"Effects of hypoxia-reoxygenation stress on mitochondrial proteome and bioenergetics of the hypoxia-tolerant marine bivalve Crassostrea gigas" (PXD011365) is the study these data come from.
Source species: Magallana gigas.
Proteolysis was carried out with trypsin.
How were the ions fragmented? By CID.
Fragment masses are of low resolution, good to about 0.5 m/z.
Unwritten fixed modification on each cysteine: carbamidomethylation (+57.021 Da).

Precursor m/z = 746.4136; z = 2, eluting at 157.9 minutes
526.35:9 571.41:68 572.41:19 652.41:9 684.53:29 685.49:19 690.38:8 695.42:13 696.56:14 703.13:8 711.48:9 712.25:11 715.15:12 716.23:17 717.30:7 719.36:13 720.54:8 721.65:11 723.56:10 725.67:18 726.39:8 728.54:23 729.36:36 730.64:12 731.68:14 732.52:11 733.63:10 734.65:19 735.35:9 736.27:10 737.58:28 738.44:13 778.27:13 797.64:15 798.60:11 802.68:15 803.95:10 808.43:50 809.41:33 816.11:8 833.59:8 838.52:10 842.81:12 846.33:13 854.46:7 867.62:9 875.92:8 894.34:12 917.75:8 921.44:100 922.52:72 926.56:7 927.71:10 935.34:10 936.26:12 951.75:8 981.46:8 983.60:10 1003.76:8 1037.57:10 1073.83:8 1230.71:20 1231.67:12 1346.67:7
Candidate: [Acetyl]-ATFFGEILPVISR (0.99)
Explained intensity: 45%
Backbone bonds with an ion: 6 of 12
What each peak is:
m/z 571.41: y5
m/z 684.53: y6 +L
m/z 797.64: y7 +I
m/z 926.56: y8 +E
m/z 983.60: y9 +G
m/z 695.42: b6
m/z 808.43: b7 +I
m/z 921.44: b8 +L
m/z 1230.71: b11 +PVI
m/z 737.58: precursor-H2O^2
m/z 572.41: y5+i
m/z 809.41: b7+i
m/z 922.52: b8+i
m/z 1231.67: b11+i